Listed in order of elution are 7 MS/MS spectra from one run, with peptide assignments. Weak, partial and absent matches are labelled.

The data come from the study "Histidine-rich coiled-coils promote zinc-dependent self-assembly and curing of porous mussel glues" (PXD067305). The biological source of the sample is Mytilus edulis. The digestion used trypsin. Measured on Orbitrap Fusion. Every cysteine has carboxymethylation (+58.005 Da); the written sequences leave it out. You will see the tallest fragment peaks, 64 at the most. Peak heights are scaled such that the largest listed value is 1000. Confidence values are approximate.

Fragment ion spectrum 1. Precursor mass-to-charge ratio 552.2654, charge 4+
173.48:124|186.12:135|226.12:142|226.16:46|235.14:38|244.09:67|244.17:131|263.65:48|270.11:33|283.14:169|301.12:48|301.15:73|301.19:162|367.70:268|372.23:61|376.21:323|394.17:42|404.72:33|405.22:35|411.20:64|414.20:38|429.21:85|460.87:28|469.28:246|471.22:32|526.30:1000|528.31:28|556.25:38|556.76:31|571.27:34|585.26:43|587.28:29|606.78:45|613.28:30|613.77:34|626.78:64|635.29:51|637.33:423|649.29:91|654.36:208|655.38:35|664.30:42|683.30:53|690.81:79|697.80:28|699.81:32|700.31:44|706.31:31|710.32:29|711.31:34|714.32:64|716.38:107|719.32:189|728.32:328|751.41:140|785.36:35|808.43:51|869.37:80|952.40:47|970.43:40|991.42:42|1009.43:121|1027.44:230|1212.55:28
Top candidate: GADGKP(ox)GDKGPDGETGPQGPAGPK
Est. probability: 70%
Fragment matches: y6 (526.30), y7-NH3 (637.33), b16²⁺ (728.32), y8²⁺ (376.21), y8-NH3²⁺ (367.70), y5 (469.28), y7 (654.36), b16-H2O²⁺ (719.32), internal GPQ (283.14), y3 (301.19), internal PQ (226.12), y8 (751.41), internal GK (186.12), y2 (244.17), b14²⁺ (649.29), b5 (429.21), b15-H2O²⁺ (690.81), internal DGK (301.15), b3 (244.09), b5-H2O (411.20), y4 (372.23), y9 (808.43), b4 (301.12), y6²⁺ (263.65), y2-H2O (226.16), b15²⁺ isotope (700.31), y5²⁺ (235.14), b12²⁺ (556.25), internal DGKP(ox) (414.20), internal GPD (270.11), y9²⁺ (404.72), b15²⁺ (699.81)

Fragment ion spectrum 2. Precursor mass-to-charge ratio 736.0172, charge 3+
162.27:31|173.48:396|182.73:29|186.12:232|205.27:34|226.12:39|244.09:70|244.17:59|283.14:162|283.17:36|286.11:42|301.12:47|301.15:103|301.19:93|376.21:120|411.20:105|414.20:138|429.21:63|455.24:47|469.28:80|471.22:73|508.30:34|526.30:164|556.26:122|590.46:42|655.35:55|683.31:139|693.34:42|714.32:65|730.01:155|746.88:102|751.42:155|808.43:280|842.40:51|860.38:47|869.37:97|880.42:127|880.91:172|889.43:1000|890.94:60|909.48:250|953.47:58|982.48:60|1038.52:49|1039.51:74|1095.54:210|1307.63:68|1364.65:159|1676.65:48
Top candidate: GADGKP(ox)GDKGPDGETGPQGPAGPK
Est. probability: 70%
Fragment matches: y19²⁺ (889.43), y9 (808.43), y10 (909.48), internal GK (186.12), y12 (1095.54), y19-NH3²⁺ (880.91), y6 (526.30), internal GPQ (283.14), y15 (1364.65), y8 (751.42), precursor-H2O³⁺ (730.01), internal DGKP(ox) (414.20), y19-H2O²⁺ (880.42), b12²⁺ (556.26), y8²⁺ (376.21), b5-H2O (411.20), internal DGK (301.15), y16²⁺ (746.88), y3 (301.19), y5 (469.28), internal P(ox)GDKG (471.22), b3 (244.09), y14 (1307.63), b8 (714.32), b5 (429.21), y2 (244.17), y20²⁺ (953.47), b9 (842.40), y11 (1038.52), b19-H2O²⁺ (860.38), y10²⁺ (455.24), b4 (301.12), internal P(ox)GD (286.11), internal PQ (226.12)

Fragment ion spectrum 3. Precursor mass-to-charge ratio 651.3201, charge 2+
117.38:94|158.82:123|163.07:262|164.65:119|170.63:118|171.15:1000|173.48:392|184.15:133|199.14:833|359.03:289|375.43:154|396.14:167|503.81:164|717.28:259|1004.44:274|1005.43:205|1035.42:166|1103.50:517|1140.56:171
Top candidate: VVVTSVHDTGSGSG
Est. probability: 90%
Molecular formula: C53H88N16O22
Precursor error: -0.2 ppm
Backbone bonds with an ion: 4 of 13
Source protein: Uncharacterized protein (MEDL_37993, A0A8S3SVQ3)
Termini: one end was not made by the enzyme
Residues the ladder does not order: T4-V6, H7-G12, S13-G14
Fragment matches: a2 (171.15), b2 (199.14), y12 (1103.50), y11 (1004.44), y2 (163.07), y8 (717.28)

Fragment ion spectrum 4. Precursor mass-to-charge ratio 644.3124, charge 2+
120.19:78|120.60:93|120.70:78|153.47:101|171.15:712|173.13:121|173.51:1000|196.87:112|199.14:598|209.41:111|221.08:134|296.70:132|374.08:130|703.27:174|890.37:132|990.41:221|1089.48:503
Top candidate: VVVTSVHGSGSGSD
Est. probability: 90%
Molecular formula: C52H86N16O22
Precursor error: -0.0 ppm
Backbone bonds with an ion: 3 of 13
Source protein: Uncharacterized protein (MEDL_37993, A0A8S3SVQ3)
Termini: one end was not made by the enzyme
Residues the ladder does not order: T4-G12, S13-D14
Fragment matches: a2 (171.15), b2 (199.14), y12 (1089.48), y11 (990.41), y2 (221.08)

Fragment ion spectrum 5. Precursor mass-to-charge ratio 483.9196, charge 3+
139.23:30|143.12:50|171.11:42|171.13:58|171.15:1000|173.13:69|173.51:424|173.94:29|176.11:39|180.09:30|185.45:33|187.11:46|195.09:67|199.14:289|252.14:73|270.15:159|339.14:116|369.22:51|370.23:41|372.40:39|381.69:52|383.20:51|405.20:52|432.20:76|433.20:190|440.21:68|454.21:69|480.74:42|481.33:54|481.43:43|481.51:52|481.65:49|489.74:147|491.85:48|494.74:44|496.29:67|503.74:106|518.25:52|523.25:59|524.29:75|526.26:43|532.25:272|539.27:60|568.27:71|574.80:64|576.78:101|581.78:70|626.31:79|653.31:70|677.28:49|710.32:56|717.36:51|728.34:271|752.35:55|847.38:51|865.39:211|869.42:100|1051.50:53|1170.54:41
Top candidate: VVVTSVHGSGSGHGIG
Est. probability: 90%
Molecular formula: C61H100N20O21
Precursor error: -0.2 ppm
Backbone bonds with an ion: 6 of 15
Termini: one end was not made by the enzyme
Residues the ladder does not order: S5-V6, G8-G12, H13-G16
Fragment matches: a2 (171.15), b2 (199.14), y9 (728.34), y10 (865.39), y10²⁺ (433.20), internal HGSG (339.14), y13²⁺ (576.78), y14²⁺ (626.31), y8-H2O (653.31), internal HG (195.09), y9-H2O (710.32), y12 (1051.50), y4 (383.20), y10-H2O (847.38), internal SV (187.11), y12²⁺ (526.26), y2-H2O (171.11)

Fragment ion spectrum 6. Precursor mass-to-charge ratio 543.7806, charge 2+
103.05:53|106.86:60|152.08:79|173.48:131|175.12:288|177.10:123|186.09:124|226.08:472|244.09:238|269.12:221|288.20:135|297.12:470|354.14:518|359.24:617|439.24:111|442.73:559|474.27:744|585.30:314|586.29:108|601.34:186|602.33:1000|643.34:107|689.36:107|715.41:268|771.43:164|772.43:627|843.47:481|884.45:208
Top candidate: ENAGLQN(deam)ALR
Est. probability: 99%
Molecular formula: C44H75N15O17
Precursor error: +0.1 ppm
Backbone bonds with an ion: 8 of 9
Source protein: Paramyosin (MEDL_24660, A0A8S3RM96)
Residues the ladder does not order: E1-N2
Fragment matches: y5 (602.33), y4 (474.27), y7 (772.43), y3 (359.24), b4-H2O (354.14), y8 (843.47), b2-H2O (226.08), b3-H2O (297.12), y5-NH3 (585.30), y1 (175.12), y6 (715.41), b2 (244.09), y2 (288.20), internal NA (186.09)

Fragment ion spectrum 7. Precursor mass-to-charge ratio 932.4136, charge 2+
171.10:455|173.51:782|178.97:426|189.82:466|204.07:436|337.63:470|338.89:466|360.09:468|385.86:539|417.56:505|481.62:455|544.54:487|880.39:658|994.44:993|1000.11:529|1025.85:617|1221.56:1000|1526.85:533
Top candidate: N(deam)GQNEVNLNSEGTETEK
Est. probability: 40%
Alternatives: NGQN(deam)EVNLNSEGTETEK (prob. 15%)
Fragment matches (top candidate): y11 (1221.56), y9 (994.44), y8 (880.39)